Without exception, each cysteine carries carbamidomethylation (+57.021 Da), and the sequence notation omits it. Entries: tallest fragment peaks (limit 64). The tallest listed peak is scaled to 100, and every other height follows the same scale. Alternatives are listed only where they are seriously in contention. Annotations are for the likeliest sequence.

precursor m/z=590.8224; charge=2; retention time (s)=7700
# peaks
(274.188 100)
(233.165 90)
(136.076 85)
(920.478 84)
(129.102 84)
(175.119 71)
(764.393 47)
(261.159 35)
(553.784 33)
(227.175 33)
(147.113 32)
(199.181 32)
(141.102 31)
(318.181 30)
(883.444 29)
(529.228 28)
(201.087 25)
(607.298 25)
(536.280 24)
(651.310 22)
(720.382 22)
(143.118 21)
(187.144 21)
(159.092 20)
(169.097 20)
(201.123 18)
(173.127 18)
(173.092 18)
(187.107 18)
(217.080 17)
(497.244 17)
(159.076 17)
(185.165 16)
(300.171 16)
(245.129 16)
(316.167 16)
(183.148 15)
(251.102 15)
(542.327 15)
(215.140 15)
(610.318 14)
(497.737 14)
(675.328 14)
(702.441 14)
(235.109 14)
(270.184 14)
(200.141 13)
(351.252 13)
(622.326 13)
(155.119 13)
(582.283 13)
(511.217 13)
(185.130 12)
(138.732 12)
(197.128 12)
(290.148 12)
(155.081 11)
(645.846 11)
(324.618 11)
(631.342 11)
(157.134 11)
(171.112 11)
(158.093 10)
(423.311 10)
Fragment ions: {"y1 +R": 175.119, "y2 +V": 274.188, "y4 +FD": 536.280, "y5 +D": 651.310, "y6 +L": 764.393, "y8 +GV": 920.478, "b2 +FL": 261.159, "b3 +G": 318.181, "y1-NH3": 158.093, "b3-H2O": 300.171, "a2": 233.165}
First choice: FLGVLDFDVR
Match probability: 99%
Modifications: none
Molecular formula: C56H85N13O15
Theoretical neutral mass: 1179.6288 Da
Mass error: +1.2 ppm
Share of listed intensity explained: 33%
Backbone bonds with an ion: 7 of 9
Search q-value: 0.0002
Measured neutral mass: 1179.630 Da
Order taken from the database: F1-L2, F7-D8

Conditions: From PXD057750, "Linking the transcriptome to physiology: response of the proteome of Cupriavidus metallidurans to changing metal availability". The sample was prepared from Cupriavidus metallidurans CH34. Recorded for this sample: medium: Tris-buffered mineral salt medium with sodium gluconate. The peptides come from proteins digested with trypsin. Instrument and fragmentation method: Orbitrap Exploris 480, HCD.